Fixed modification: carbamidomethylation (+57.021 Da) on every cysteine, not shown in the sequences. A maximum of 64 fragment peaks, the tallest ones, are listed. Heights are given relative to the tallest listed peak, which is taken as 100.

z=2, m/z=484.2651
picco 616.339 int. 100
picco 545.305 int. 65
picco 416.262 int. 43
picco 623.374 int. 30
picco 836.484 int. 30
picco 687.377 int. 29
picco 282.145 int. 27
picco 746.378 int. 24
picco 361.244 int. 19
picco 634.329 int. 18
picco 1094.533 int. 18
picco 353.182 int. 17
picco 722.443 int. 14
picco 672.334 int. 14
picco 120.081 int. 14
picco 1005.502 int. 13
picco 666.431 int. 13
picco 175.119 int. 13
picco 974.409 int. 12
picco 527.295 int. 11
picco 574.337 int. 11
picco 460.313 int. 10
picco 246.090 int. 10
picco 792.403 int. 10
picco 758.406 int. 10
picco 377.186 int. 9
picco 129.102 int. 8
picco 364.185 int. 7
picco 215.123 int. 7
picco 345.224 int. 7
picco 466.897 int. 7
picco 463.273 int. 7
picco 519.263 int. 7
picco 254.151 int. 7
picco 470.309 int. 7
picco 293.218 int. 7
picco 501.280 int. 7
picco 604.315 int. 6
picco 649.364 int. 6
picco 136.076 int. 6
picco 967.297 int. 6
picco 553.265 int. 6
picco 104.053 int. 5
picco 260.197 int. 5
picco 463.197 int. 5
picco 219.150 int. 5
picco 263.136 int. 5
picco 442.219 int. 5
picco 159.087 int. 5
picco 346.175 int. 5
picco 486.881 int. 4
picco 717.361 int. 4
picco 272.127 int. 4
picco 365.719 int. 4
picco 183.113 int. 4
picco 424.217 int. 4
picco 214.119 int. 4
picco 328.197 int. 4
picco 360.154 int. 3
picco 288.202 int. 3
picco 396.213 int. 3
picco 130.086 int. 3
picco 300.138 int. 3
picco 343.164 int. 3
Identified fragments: 260.197 is y2 +LK | 361.244 is y3 +T | 460.313 is y4 +V | 623.374 is y5 +Y | 722.443 is y6 +V | 836.484 is y7 +N | 246.090 is b2 +MN | 129.102 is y1-H2O | 130.086 is y1-NH3 | 104.053 is Imm-M | 136.076 is Imm-Y
Best candidate: MNVYVTLK, probability 90%
PTMs: none | Molecular formula: C44H74N10O12S | Calculated monoisotopic mass: 966.5208 Da | Error: -5.4 ppm | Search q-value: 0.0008 | Measured neutral mass: 966.516 Da

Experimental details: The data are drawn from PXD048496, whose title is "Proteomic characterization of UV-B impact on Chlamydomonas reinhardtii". This one is from Chlamydomonas reinhardtii. The sample: material: cells, membrane-enriched pellet; treatment: UV-B; time: 16 h; medium: High Salt Medium. Protease for the digest: trypsin. Acquired on Q Exactive HF.